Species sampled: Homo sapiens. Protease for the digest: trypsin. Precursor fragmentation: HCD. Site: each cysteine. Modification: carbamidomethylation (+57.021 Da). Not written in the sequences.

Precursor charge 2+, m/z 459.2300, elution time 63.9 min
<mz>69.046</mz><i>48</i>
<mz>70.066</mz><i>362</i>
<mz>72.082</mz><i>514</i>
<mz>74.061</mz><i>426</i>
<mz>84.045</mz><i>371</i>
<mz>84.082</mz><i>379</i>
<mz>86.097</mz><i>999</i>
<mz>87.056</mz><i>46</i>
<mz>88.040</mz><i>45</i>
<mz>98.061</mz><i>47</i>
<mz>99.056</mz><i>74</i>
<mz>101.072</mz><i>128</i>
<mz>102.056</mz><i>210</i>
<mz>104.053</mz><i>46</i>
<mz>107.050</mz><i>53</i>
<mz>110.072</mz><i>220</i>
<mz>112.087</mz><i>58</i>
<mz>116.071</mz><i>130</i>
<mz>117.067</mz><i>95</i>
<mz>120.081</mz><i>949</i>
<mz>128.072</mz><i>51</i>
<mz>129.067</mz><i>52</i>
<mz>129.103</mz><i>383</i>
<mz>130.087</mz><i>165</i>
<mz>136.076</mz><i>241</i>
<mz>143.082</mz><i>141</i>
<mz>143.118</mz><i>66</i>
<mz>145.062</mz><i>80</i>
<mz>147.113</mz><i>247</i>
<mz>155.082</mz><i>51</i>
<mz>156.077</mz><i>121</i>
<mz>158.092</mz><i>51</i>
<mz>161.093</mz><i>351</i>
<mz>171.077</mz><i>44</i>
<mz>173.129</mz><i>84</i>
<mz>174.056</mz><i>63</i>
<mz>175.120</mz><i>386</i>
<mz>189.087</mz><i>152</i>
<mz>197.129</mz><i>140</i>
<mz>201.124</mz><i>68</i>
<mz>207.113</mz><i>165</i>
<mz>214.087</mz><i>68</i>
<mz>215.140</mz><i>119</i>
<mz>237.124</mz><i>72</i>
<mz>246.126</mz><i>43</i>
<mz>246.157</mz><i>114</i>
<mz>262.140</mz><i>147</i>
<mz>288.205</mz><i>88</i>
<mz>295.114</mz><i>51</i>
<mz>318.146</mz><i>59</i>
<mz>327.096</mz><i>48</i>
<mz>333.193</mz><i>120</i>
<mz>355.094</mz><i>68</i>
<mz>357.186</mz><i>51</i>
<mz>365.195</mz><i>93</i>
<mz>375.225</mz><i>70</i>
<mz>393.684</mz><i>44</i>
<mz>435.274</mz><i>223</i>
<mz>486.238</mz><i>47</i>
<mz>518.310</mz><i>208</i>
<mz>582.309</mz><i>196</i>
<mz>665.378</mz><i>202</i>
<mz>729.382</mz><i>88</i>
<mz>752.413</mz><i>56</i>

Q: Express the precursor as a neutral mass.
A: Neutral mass: 916.445 Da; formula: (m/z − 1.00728) × 2.

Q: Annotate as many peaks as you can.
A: 175.12 -> y1 +R; 288.21 -> y2 +L; 435.27 -> y3 +F; 582.31 -> y4 +M[Oxidation]; 729.38 -> y5 +F; 365.20 -> y5(2+); 189.09 -> b2 +TS; 158.09 -> y1-NH3; 518.31 -> y4-CH4SO; 665.38 -> y5-CH4SO; 333.19 -> y5-CH4SO(2+); 752.41 -> y6-CH4SO; 171.08 -> b2-H2O; 318.15 -> b3-H2O; 74.06 -> a1; 161.09 -> a2; 86.10 -> L/I immonium; 104.05 -> M immonium; 112.09 -> R-NH3 immonium; 120.08 -> F immonium

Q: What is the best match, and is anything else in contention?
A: TSFM[Oxidation]FLR, probability 0.99

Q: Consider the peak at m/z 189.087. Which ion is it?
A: mz=189.087; ion=b2; description=the first 2 residues (TS), charge 1+

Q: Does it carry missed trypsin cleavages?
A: There are none.

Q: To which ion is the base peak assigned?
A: The peak at m/z 86.097 is the ion L/I immonium, which here means the immonium ion of leucine or isoleucine.